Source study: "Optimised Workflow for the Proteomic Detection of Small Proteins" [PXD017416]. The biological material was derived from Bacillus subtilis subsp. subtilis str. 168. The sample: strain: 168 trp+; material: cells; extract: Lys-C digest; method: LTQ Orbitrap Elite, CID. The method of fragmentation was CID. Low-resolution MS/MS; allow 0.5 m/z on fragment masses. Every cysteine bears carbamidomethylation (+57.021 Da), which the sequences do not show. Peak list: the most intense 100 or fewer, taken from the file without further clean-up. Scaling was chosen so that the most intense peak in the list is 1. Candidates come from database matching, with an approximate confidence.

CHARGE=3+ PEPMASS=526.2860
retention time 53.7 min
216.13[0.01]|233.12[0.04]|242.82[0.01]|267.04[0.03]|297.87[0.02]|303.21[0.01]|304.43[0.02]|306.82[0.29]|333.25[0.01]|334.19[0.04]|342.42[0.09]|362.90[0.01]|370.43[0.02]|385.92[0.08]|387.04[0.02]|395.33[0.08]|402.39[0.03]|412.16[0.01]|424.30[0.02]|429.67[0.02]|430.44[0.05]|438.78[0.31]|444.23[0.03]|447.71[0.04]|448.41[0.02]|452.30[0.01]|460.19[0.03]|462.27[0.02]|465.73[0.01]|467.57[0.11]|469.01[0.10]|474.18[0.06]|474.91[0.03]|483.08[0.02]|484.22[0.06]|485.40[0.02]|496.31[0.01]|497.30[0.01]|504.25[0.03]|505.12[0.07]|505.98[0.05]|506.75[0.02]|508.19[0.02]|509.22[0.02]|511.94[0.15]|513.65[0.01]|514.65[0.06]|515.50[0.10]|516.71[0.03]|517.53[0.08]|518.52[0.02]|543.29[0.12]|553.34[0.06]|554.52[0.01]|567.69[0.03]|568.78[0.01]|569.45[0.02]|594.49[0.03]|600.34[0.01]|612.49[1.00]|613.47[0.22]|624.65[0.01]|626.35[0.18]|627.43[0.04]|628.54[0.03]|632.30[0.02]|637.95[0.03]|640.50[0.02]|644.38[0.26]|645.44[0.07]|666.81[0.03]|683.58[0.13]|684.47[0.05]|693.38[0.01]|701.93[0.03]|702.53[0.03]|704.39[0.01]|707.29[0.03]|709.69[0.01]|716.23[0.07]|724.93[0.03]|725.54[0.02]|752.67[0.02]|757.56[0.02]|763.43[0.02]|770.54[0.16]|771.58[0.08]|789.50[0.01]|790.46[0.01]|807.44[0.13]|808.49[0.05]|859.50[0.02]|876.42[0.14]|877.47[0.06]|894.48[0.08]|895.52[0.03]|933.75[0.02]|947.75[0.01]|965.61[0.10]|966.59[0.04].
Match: (carb)-ERDVTYSAPLRVK - 85%
Molecular formula: C68H113N21O22
Theoretical neutral mass: 1575.8369 Da
Share of listed intensity explained: 66%
Cleavages seen: 9 of 12
Protein: DNA-directed RNA polymerase subunit beta (rpoB, P37870)
Neutral mass: 1575.836 Da
Stretches of unproven order: R2-D3, R11-K13
Annotation: 306.82 is y5++, 342.42 is y6++, 385.92 is y7++, 402.39 is y3+, 438.78 is b7-H2O++, 444.23 is b3+, 467.57 is y8++, 469.01 is y12+++, 515.50 is y4+, 543.29 is b4+, 594.49 is y5-H2O+, 612.49 is y5+, 613.47 is y5+ isotope, 626.35 is b5-H2O+, 644.38 is b5+, 645.44 is b5+ isotope, 683.58 is y6+, 684.47 is y6+ isotope, 770.54 is y7+, 771.58 is y7+ isotope, 807.44 is b6+, 808.49 is b6+ isotope, 876.42 is b7-H2O+, 894.48 is b7+, 895.52 is b7+ isotope, 965.61 is b8+, 966.59 is b8+ isotope